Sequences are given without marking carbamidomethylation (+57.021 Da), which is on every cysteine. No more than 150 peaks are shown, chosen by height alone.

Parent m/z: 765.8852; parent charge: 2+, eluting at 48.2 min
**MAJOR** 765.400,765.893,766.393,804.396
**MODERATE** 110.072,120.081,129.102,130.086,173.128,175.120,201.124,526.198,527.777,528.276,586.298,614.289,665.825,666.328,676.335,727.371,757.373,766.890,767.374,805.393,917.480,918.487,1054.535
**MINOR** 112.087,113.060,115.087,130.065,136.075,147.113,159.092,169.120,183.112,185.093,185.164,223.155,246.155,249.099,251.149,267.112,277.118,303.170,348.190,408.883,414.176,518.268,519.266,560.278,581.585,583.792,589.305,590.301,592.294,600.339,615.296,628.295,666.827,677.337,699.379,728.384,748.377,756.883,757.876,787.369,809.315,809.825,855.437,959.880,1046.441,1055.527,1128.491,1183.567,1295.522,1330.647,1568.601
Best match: SIFQ(deam)HIQSAQSQR
Probability correct: 0.99
Alternatives: none
Molecular formula: C65H103N21O22
Calculated mass: 1529.7587 Da
Error: -1.8 ppm
Share of listed intensity explained: 52%
Source protein: Thyroid hormone receptor-associated protein 3 (THRAP3, Q9Y2W1)
Organism: Homo sapiens
Stretches of unproven order: S1-I2, Q10-Q12
Interpreted peaks: 110.072: immonium H; 112.087: immonium R-NH3; 120.081: immonium F; 173.128: a2; 175.120: y1; 183.112: b2-H2O; 201.124: b2; 223.155: int(HI-CO); 251.149: int(HI); 277.118: int(FQ(deam)); 348.190: b3; 414.176: int(FQ(deam)H); 518.268: y4; 519.266: y9-NH3++; 527.777: y9++; 528.276: y9++ 13C; 583.792: y10-NH3++; 586.298: a5; 589.305: y5; 592.294: y10++; 614.289: b5; 615.296: b5 13C; 665.825: y11++; 666.328: y11++ 13C; 666.827: y11++ 13C2; 676.335: y6; 677.337: y6 13C; 699.379: a6; 727.371: b6; 756.883: precursor-H2O++; 757.373: precursor-NH3++; 757.876: precursor-NH3++ 13C; 787.369: y7-NH3; 804.396: y7; 805.393: y7 13C; 855.437: b7; 917.480: y8; 918.487: y8 13C; 1054.535: y9; 1183.567: y10; 1330.647: y11

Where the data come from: Material from Homo sapiens was analysed. Digestion: trypsin. Fragmentation by HCD.